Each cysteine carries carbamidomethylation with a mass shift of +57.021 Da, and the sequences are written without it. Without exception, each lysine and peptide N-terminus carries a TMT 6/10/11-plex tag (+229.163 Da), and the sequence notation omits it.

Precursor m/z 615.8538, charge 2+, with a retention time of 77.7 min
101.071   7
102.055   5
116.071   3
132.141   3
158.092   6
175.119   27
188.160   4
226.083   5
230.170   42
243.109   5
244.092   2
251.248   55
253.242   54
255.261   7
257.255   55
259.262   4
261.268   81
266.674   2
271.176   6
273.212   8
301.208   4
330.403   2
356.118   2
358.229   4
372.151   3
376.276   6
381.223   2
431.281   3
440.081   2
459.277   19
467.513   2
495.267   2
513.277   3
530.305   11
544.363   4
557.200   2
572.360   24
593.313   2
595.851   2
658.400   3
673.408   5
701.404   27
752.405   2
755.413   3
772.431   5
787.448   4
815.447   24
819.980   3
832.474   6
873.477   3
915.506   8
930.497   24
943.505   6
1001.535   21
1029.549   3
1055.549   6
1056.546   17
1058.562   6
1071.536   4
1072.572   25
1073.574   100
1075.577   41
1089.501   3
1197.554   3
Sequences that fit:
- AGTLENQLR 99%
Chemical formula: C49[13C]4H92N15[15N]O17
Calculated monoisotopic mass: 1229.6931 Da
Precursor error: -0.0 ppm
Taxon: Mytilus galloprovincialis
Residues the ladder does not order: none
Interpreted peaks:
101.071,immonium Q
102.055,immonium E
158.092,y1-NH3
175.119,y1
230.170,cleaved tag
271.176,y2-NH3
273.212,a1
301.208,b1
358.229,b2
372.151,internal-ENQ
431.281,a3
459.277,b3
513.277,y4-NH3
530.305,y4
544.363,a4
572.360,b4
673.408,a5
701.404,b5
772.431,y6
787.448,a6
815.447,b6
873.477,y7
915.506,a7
930.497,y8
943.505,b7

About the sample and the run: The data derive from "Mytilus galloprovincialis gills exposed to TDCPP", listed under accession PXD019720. Organism(s): Mytilus galloprovincialis. The sample: run type: fraction series; material: gills; mixed conditions: control, solvent control (acetone) and TDCPP 10 µg/L at 7 and 28 days; extract: high pH reversed-phase peptide fraction; fraction: fraction 3. The proteins underwent trypsin digestion. These spectra were measured on LTQ Orbitrap Elite.